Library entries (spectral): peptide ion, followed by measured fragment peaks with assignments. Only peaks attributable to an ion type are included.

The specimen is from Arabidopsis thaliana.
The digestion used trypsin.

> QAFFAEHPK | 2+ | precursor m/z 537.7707
147.113|17 (y1)
172.108|11 (a2)
182.092|24 (b2-H2O)
200.102|36 (b2)
244.165|95 (y2)
338.148|24 (internal-AEH)
347.171|16 (b3)
381.224|24 (y3)
485.215|23 (internal-FAEH)
528.766|75 (precursor-H2O++)
581.305|100 (y5)
728.375|55 (y6)
875.443|70 (y7)
946.469|19 (y8)
Match confidence: 0.99

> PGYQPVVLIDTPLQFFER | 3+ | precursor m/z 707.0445
175.118|6 (y1)
446.202|35 (b4)
451.224|7 (y3)
468.747|12 (y7++)
598.299|11 (y4)
642.323|22 (b6)
726.348|10 (y5)
741.383|73 (b7)
828.443|9 (y14-H2O++)
839.450|10 (y6)
854.470|30 (b8)
936.486|100 (y7)
1134.558|14 (y9-H2O)
1152.571|60 (y9)
Match confidence: 0.99